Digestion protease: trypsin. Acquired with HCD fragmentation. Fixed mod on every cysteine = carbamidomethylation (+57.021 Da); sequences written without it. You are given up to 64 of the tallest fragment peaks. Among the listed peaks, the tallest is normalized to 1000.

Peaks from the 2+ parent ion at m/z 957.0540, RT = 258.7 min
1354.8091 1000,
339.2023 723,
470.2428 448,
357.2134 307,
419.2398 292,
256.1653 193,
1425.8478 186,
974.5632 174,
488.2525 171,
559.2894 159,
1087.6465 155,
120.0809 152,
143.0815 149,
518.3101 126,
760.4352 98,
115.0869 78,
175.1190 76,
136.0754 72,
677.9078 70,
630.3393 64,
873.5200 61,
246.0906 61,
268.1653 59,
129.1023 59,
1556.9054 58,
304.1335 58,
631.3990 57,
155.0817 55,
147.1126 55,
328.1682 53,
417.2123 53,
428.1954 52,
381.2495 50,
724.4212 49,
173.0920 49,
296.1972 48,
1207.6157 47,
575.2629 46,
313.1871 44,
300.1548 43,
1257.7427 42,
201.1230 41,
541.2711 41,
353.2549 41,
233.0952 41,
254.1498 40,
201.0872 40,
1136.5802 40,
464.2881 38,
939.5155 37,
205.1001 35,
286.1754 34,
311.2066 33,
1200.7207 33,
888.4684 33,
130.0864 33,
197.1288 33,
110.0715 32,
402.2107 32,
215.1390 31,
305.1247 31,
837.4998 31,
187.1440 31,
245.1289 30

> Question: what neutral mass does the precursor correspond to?
Neutral mass: 1912.093 Da; formula: (m/z − 1.00728) × 2.

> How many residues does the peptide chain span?
Peptide length = 17 residues.

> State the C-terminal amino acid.
The residue is arginine (R).

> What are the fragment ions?
175.1190: y1
419.2398: y3
518.3101: y4
631.3990: y5
760.4352: y6
873.5200: y7
974.5632: y8
1087.6465: y9
1200.7207: y10
1257.7427: y11
1354.8091: y12
677.9078: y12^2
1425.8478: y13
143.0815: b1
256.1653: b2
357.2134: b3
488.2525: b4
559.2894: b5
402.2107: y3-17
339.2023: b3-18
470.2428: b4-18
115.0869: a1
155.0817: internal PG
187.1440: internal LT-28
197.1288: internal VP
205.1001: internal TM-28
215.1390: internal LT
233.0952: internal TM
245.1289: internal PF
268.1653: internal PGL
304.1335: internal TMA
381.2495: internal PGLI
120.0809: Imm-F

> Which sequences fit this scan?
1. (+43.01)-VLTMAPGLITLEIVPFR	secure, 99%

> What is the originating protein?
Bifunctional 3'-phosphoadenosine 5'-phosphosulfate synthase 1 (PAPSS1, O43252), residues 545 to 561.

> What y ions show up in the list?
y1, y3, y4, y5, y6, y7, y8, y9, y10, y11, y12 and y13.

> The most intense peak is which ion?
m/z 1354.8091 is due to y12, that is, the last 12 residues (PGLITLEIVPFR), charge 1+.

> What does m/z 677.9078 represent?
It is y12^2 at m/z 677.9078: the last 12 residues (PGLITLEIVPFR), charge 2+.